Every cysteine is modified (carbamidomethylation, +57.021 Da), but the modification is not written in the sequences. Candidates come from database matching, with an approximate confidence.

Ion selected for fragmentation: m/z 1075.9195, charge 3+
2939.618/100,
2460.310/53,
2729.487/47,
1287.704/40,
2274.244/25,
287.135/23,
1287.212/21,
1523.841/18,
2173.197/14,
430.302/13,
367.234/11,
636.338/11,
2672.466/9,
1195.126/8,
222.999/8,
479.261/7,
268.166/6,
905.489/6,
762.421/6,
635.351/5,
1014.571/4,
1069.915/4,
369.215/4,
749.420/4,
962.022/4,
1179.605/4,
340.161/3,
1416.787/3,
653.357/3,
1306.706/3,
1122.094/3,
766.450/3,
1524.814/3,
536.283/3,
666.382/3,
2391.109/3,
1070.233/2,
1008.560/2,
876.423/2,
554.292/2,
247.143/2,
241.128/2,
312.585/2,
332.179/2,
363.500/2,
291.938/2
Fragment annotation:
ion	m/z
internal PIG	268.166
b3	287.135
internal PIGV	367.234
internal TPIG	369.215
y4	430.302
b5-H2O	479.261
b6-H2O	536.283
b6	554.292
b7-H2O	635.351
b7-NH3	636.338
b7	653.357
b8-NH3	749.420
y15++	762.421
b8	766.450
y9	876.423
y18++	905.489
y19++	962.022
parent-H2O+++	1069.915
parent-NH3+++	1070.233
y23++	1195.126
y25++	1287.212
y25++ iso1	1287.704
b14	1416.787
y15	1523.841
y21	2173.197
y22	2274.244
y24	2460.310
y26	2672.466
y27	2729.487
y29	2939.618
Match: ANTPIGVLADTHLLSQAPPRLLAGGCGDLVAK [90%]
Molecular formula: C141H237N41O43S; Mass error: +0.8 ppm; Intensity explained: 91%; Protein's organism: Nitrososphaera viennensis; Residues whose order the peaks leave open: A1-T3, P4-I5, H12-L13, S15-A17, P18-A23, G24-D28, L29-K32

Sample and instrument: Source species: Nitrososphaera viennensis EN76. Sample details: strain: EN76; material: cells; treatment: copper limitation (TETA chelator); time: 13 days; extract: TRIzol protein extract. Digestion: trypsin. The measurements were made on Q Exactive Plus. Peaks come from MaxQuant's processed lists, in which most multiply charged fragments are given as 1+.